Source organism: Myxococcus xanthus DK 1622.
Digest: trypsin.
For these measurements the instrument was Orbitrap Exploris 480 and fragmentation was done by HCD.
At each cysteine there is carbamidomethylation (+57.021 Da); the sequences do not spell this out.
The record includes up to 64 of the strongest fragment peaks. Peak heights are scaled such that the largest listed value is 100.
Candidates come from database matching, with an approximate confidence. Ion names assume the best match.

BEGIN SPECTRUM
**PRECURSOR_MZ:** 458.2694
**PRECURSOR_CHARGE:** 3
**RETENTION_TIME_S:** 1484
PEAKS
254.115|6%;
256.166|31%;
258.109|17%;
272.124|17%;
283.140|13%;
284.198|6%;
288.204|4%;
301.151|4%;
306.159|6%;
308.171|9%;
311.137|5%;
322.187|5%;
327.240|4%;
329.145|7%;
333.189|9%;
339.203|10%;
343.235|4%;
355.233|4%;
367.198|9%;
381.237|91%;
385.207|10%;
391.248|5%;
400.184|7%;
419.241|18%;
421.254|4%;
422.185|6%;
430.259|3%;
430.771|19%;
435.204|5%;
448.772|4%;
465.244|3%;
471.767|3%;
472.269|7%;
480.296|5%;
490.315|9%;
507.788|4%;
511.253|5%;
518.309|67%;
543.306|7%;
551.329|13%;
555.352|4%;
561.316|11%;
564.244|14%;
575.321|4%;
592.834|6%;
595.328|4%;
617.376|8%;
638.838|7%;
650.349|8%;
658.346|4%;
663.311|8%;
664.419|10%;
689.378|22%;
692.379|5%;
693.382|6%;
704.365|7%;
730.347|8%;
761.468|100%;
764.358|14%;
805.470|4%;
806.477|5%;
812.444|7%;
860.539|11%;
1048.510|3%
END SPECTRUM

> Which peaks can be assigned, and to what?
* 343.235 = y3
* 480.296 = y4
* 551.329 = y5
* 664.419 = y6
* 761.468 = y7
* 381.237 = y7 2+
* 860.539 = y8
* 430.771 = y8 2+
* 258.109 = b3
* 329.145 = b4
* 400.184 = b5
* 311.137 = b4-H2O
* 301.151 = a4
* 254.115 = int(AEA-H2O)
* 256.166 = int(AAL)
* 272.124 = int(AEA)
* 284.198 = int(ALV)
* 308.171 = int(AHV)
* 322.187 = int(LAH)
* 355.233 = int(AALV)
* 385.207 = int(EAAL)
* 419.241 = int(PLAH)
* 421.254 = int(LAHV)
* 518.309 = int(PLAHV)

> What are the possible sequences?
GAEAALVPLAHVPK
Conf.: confident